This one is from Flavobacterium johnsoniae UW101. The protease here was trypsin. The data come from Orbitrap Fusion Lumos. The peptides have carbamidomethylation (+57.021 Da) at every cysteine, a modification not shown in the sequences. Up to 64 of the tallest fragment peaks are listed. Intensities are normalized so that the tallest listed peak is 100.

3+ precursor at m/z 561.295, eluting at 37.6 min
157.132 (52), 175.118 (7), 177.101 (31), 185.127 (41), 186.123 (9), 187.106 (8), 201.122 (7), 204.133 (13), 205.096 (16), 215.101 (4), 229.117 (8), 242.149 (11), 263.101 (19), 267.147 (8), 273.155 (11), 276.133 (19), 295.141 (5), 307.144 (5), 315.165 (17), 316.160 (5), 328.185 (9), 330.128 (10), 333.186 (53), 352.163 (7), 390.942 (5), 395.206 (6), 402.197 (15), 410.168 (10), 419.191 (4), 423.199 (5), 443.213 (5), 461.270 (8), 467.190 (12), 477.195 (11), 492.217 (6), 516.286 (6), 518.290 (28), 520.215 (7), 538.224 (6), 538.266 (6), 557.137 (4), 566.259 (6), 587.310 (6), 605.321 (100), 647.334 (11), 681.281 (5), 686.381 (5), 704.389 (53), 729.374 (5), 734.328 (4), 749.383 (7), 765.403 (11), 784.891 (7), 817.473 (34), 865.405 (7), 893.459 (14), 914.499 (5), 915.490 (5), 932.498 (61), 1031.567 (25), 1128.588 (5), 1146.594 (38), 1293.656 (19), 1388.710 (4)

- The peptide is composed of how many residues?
  The peptide has 16 residues.

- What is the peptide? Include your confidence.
  IAGFFDVDLVSGKEGK - 99%

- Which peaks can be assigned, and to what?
  204.133	y2
461.270	y4
518.290	y5
605.321	y6
704.389	y7
817.473	y8
932.498	y9
1031.567	y10
516.286	y10^2
1146.594	y11
1293.656	y12
647.334	y12^2
749.383	y14^2
784.891	y15^2
185.127	b2
242.149	b3
865.405	b8
186.123	y2-H2O
187.106	y2-NH3
315.165	y3-H2O
587.310	y6-H2O
686.381	y7-H2O
1128.588	y11-H2O
157.132	a2
177.101	GF-CO internal
201.122	DL-CO internal
205.096	GF internal
215.101	DV internal
229.117	DL internal
263.101	FD internal
267.147	FF-CO internal
273.155	SGK internal
276.133	AGF internal
295.141	FF internal
328.185	VDL internal
330.128	DVD internal
352.163	GFF internal
402.197	SGKE internal
410.168	FFD internal
423.199	AGFF internal
443.213	DVDL internal
467.190	GFFD internal
477.195	FDVD internal

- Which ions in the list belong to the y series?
  y2, y4, y5, y6, y7, y8, y9, y10, y11, y12, y14 and y15.